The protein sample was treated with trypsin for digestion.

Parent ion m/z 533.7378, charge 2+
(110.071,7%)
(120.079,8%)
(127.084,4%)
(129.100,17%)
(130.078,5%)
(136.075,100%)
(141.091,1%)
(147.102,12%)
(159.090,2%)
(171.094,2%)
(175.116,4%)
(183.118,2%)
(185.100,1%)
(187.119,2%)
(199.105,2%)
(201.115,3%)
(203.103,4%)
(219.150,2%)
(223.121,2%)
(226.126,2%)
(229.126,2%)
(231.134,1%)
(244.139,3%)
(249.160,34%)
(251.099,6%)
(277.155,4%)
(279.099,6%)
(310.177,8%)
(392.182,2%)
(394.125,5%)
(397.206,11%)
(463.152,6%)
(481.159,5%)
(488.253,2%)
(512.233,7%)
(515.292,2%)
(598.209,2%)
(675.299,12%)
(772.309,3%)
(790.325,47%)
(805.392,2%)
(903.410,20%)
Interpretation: YLDYDSYK (prob. 99%)
Formula: C50H67N9O17
Error: -4.2 ppm
Matched intensity: 71%
Backbone bonds with an ion: 6 of 7
Neutral mass: 1065.461 Da
Explained peaks: imm. Y = 136.075, y6 = 790.325, a2 = 249.160, y7 = 903.410, y5 = 675.299, y3 = 397.206, y2 = 310.177, y4 = 512.233, DY internal = 279.099, DYDS internal = 481.159, DYD internal = 394.125, b2 = 277.155, y6-H2O = 772.309, b3 = 392.182